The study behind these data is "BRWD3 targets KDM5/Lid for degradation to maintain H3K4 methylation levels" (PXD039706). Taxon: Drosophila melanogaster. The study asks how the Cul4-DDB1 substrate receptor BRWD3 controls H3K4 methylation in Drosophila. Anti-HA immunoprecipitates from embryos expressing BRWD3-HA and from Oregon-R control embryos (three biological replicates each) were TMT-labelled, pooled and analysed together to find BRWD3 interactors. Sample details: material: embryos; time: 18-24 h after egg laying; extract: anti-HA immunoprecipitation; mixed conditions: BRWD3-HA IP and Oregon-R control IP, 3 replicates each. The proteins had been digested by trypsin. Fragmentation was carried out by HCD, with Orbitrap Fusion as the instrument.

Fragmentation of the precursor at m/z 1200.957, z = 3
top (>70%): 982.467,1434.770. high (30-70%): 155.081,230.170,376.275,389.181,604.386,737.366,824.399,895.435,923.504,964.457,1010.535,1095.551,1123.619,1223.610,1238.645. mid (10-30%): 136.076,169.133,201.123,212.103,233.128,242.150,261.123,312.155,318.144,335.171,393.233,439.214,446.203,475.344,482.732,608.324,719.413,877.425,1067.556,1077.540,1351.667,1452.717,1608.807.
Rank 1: (+229.16)-YSGAESASLQQTVGLGPYQPVDLSGFDEVK(+229.16)
Conf.: 0.99
Modifications: a TMT 6/10/11-plex tag on the N-terminus and a TMT 6/10/11-plex tag on K30 | Molecular formula: C155[13C]8H252N36[15N]2O53 | Share of listed intensity explained: 94% | Bonds covered: 20 of 29 | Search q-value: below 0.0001 | Protein match: Tiggrin (Tig, Q9VMD9) | Position in protein: 139-168 | Protein's organism: Drosophila melanogaster | Precursor neutral mass: 3599.849 Da | Order taken from the database: S2-A4, V13-G14, L15-Q19, P20-V21, G25-F26
Ions assigned: 376.275 y1, 475.344 y2, 604.386 y3, 719.413 y4, 923.504 y6, 1010.535 y7, 1123.619 y8, 1238.645 y9, 1434.770 y11, 393.233 b1, 608.324 b4, 737.366 b5, 824.399 b6, 895.435 b7, 982.467 b8, 1095.551 b9, 1223.610 b10, 1351.667 b11, 1452.717 b12, 1608.807 b14, 877.425 b7-H2O, 964.457 b8-H2O, 1077.540 b9-H2O, 1067.556 a9, 155.081 internal GP, 201.123 internal SL, 233.128 internal PY-CO, 242.150 internal LQ, 261.123 internal PY, 312.155 internal PVD, 318.144 internal GPY, 389.181 internal PYQ, 446.203 internal GPYQ, 136.076 imm. Y, 230.170 whole tag